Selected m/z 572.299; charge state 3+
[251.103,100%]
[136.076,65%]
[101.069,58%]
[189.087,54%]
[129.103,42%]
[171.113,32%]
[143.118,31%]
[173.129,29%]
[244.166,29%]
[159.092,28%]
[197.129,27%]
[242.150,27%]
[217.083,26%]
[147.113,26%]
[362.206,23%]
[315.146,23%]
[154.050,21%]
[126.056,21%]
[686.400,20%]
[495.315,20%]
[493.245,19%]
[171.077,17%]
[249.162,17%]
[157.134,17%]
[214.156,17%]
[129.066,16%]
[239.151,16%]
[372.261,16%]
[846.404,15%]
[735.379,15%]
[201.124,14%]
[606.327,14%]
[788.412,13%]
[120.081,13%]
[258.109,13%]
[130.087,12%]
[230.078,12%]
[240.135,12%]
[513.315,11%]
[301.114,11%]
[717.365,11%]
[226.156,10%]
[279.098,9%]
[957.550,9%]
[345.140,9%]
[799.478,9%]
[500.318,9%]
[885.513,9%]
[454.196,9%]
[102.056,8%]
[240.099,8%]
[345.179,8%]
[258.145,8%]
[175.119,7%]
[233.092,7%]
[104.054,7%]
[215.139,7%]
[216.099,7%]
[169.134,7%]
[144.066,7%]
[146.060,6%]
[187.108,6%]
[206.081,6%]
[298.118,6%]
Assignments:
147.113 → y1 +K
244.166 → y2 +P
372.261 → y3 +K
500.318 → y4 +Q
686.400 → y5 +W
799.478 → y6 +L
957.550 → y8 +SA
217.083 → b2 +SE
345.140 → b3 +Q
129.103 → y1-18
130.087 → y1-17
226.156 → y2-18
242.150 → y4-17^2
189.087 → a2
301.114 → internal NDA
102.056 → Imm-E
159.092 → Imm-W
Top candidate: SEQINDASALWQKPK
Assignment confidence: very strong, 99%
Next best: nothing close
Formula: C75H119N21O25; Monoisotopic mass: 1713.8686 Da; Share of listed intensity explained: 29%; Bonds covered: 9 of 14; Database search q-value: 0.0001; Source protein: Chaperone protein HtpG (htpG, A0AA87NRT2); Residues whose order the peaks leave open: S1-E2, I4-A7, S8-A9

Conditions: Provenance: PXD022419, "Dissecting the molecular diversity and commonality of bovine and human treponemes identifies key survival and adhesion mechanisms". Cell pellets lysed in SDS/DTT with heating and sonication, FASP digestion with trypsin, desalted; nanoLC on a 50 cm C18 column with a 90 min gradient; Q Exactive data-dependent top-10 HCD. Recorded for this sample: organism: Treponema sp. T19; material: cell pellet. Digestion enzyme: trypsin. The instrument in this experiment was Q Exactive.